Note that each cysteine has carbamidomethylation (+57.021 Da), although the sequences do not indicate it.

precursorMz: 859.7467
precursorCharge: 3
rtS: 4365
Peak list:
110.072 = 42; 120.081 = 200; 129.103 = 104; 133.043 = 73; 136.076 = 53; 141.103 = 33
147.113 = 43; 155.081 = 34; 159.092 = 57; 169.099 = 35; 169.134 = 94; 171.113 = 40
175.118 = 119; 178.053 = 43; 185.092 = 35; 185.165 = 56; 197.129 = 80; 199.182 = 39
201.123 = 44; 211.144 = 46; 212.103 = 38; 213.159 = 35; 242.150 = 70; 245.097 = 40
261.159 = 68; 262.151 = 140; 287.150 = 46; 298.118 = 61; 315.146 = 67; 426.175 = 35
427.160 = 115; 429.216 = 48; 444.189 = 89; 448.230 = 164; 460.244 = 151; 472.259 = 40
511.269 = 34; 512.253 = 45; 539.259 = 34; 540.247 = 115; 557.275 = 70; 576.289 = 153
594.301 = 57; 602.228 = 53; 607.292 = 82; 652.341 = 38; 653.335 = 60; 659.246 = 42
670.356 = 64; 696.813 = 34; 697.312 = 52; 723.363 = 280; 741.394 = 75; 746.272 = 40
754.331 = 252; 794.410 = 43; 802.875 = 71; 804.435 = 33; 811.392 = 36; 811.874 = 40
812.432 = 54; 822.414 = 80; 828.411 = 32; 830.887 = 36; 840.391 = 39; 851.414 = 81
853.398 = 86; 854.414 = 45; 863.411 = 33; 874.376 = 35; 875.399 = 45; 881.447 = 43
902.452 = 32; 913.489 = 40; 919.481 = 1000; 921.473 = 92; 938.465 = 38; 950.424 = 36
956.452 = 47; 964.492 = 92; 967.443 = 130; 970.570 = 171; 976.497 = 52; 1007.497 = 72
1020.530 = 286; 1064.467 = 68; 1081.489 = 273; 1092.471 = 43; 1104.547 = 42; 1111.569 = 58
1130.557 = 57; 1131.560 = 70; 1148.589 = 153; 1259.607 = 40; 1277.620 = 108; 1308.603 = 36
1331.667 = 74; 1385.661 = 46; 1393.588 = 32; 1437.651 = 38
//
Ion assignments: 175.118 y1 +R; 262.151 y2 +S; 448.230 y3 +W; 576.289 y4 +Q; 723.363 y5 +F; 919.481 y7 +PV; 460.244 y7 2+; 1020.530 y8 +T; 1148.589 y9 +Q; 1277.620 y10 +E; 1437.651 y11 +C; 315.146 b2 +QW; 444.189 b3 +E; 557.275 b4 +L; 670.356 b5 +L; 741.394 b6 +A; 812.432 b7 +A; 902.452 y7-NH3; 1131.560 y9-NH3; 1259.607 y10-H2O; 754.331 y12-NH3 2+; 830.887 y14-H2O 2+; 298.118 b2-NH3; 426.175 b3-H2O; 427.160 b3-NH3; 539.259 b4-H2O; 540.247 b4-NH3; 652.341 b5-H2O; 653.335 b5-NH3; 881.447 b8-H2O; 938.465 b9-H2O; 287.150 a2; 155.081 internal-GP; 169.134 internal-PV-CO; 185.092 internal-PS; 197.129 internal-PV; 429.216 internal-WEL; 472.259 internal-PVFQ; 602.228 internal-PSCEQ; 120.081 Imm-F; 133.043 Imm-C(cam); 159.092 Imm-W
Proposed sequence: QWELLAASGPSCEQTPVFQWSR
Confidence: confident
Could also be: none
Modifications: only the fixed ones
Error: +2.5 ppm

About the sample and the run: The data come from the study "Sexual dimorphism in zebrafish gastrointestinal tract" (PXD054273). In terms of species, the sample is from Danio rerio. Sample details: material: gastrointestinal tract. Peptides were generated by digestion with trypsin. Instrument: Q Exactive HF (fragmentation by HCD).